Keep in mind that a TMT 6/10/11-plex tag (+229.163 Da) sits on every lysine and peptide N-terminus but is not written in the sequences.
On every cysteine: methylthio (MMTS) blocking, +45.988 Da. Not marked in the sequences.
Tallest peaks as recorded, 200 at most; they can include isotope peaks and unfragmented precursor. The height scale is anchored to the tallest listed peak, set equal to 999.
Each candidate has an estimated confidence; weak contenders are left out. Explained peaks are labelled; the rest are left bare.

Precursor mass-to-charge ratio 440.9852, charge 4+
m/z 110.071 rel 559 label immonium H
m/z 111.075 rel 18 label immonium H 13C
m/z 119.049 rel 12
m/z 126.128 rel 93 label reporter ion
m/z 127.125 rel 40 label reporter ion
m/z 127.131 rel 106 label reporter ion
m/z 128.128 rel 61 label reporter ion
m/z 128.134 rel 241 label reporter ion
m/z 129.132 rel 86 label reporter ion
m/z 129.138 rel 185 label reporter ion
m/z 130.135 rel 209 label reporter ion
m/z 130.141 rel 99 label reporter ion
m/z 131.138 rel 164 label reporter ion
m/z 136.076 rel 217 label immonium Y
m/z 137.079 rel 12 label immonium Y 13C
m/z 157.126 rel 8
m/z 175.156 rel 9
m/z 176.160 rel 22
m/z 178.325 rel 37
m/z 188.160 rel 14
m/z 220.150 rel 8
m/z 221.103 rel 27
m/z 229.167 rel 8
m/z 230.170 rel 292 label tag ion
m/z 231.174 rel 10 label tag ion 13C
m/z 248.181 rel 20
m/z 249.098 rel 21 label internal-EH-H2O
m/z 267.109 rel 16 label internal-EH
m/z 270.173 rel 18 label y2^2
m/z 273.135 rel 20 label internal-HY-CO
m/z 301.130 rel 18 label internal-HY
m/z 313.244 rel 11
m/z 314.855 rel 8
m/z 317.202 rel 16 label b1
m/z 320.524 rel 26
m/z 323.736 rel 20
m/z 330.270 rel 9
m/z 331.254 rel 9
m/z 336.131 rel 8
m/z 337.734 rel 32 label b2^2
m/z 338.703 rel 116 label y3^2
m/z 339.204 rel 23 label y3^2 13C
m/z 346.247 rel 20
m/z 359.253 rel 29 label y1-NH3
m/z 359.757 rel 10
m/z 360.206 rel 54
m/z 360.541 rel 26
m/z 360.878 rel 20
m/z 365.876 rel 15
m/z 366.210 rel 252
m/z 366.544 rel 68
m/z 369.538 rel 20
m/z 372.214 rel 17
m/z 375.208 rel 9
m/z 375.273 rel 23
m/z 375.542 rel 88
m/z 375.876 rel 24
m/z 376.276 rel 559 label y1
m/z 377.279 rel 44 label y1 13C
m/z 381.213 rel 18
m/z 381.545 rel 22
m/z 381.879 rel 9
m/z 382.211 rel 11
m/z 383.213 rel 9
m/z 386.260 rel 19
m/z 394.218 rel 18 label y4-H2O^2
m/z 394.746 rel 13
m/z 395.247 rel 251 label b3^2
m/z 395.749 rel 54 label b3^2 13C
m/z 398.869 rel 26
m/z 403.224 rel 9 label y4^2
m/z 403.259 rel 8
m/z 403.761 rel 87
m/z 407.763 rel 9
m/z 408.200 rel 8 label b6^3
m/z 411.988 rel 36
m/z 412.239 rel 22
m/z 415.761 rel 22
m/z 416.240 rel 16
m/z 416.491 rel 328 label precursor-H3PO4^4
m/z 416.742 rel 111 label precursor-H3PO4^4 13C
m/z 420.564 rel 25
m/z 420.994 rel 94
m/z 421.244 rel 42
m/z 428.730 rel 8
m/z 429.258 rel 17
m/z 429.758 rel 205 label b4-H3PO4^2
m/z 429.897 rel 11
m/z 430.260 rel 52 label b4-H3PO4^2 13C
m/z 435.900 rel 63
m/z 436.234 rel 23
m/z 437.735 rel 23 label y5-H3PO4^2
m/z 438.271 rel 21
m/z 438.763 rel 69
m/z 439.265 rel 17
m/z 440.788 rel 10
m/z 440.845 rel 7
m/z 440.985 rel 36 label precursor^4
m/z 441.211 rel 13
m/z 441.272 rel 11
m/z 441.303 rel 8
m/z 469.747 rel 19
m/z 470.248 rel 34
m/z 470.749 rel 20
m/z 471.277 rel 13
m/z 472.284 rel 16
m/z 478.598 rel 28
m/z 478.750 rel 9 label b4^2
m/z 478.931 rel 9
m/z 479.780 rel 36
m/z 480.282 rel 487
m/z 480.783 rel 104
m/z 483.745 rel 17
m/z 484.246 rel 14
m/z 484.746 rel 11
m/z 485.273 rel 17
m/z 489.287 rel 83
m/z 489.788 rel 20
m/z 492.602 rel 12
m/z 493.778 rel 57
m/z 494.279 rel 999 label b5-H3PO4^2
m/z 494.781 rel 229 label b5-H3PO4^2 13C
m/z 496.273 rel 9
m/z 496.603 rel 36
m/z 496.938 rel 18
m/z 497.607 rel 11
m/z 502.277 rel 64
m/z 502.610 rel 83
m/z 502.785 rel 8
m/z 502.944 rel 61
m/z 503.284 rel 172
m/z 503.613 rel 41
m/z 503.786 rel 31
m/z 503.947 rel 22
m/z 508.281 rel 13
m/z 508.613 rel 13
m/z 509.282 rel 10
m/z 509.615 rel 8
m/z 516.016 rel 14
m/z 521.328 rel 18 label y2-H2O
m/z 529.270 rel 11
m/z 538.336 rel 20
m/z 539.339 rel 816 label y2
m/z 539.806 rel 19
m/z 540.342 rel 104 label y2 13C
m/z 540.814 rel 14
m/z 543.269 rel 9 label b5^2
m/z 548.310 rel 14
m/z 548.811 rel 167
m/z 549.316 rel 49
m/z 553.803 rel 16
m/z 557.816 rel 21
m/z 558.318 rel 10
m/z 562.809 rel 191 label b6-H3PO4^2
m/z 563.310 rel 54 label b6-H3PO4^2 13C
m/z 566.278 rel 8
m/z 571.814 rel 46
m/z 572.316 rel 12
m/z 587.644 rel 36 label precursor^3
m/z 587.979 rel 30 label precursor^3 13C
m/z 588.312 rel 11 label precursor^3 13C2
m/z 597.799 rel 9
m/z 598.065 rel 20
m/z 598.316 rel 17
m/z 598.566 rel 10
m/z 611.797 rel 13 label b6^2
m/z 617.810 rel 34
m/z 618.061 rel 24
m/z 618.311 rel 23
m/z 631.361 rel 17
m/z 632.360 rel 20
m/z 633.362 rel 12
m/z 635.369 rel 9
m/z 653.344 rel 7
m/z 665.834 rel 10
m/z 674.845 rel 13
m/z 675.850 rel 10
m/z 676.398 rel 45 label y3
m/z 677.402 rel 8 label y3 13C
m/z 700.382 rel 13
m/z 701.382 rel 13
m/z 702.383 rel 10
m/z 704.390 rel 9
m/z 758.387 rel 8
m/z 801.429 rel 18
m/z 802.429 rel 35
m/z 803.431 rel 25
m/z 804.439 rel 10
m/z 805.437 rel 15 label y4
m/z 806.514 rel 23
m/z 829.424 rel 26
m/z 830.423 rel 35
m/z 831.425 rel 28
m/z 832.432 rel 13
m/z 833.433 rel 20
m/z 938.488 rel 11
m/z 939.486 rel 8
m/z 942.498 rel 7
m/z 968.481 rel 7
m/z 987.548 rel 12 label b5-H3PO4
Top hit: SKDS(ph)EHYK (99%)
Mods: phosphorylation on S4
Molecular formula: C66[13C]12H125N15[15N]3O25P
Error: +0.1 ppm
Cleavages seen: 7 of 7
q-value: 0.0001
Protein match: Calsequestrin-1 (Casq1, O09165)
Residues: 188-195
Protein's organism: Mus musculus
Observed mass: 1759.912 Da

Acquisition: The sample was taken from Mus musculus. Digested with trypsin. Instrument: Orbitrap Fusion Lumos.